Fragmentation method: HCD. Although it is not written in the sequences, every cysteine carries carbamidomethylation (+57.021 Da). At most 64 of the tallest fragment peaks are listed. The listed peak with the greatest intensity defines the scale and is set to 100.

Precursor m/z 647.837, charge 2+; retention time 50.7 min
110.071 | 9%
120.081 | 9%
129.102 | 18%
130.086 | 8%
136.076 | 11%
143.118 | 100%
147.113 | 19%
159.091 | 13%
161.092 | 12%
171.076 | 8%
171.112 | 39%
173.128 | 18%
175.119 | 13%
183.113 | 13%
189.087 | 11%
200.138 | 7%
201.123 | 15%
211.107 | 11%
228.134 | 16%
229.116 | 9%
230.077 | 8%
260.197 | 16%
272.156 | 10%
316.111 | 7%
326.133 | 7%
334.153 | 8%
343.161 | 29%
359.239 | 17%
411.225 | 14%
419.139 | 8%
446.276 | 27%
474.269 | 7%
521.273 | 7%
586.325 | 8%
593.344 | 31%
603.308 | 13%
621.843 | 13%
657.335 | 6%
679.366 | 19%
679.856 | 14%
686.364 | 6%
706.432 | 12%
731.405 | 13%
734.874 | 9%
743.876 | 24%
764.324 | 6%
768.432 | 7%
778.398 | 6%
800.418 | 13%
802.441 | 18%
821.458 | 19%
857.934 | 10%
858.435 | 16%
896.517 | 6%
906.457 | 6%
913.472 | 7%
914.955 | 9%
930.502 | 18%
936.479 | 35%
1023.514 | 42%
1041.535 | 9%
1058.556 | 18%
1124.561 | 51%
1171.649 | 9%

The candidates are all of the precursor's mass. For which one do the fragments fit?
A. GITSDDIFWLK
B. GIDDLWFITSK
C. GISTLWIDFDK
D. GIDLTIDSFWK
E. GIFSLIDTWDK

A, namely GITSDDIFWLK. Ion types: b and y; matched: 10 for A, 3 for B, 4 for C, 3 for D and 3 for E.

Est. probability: 99%
Fragment annotation: 120.081 = Imm-F, 129.102 = y1-18, 130.086 = y1-17, 143.118 = a2, 147.113 = y1, 159.091 = Imm-W, 161.092 = int. TS-28, 171.076 = int. TS-18, 171.112 = b2, 189.087 = int. TS, 201.123 = int. DI-28, 229.116 = int. DI, 260.197 = y2, 334.153 = int. FW, 419.139 = int. TSDD, 446.276 = y3, 593.344 = y4, 706.432 = y5, 821.458 = y6, 936.479 = y7, 1023.514 = y8, 1124.561 = y9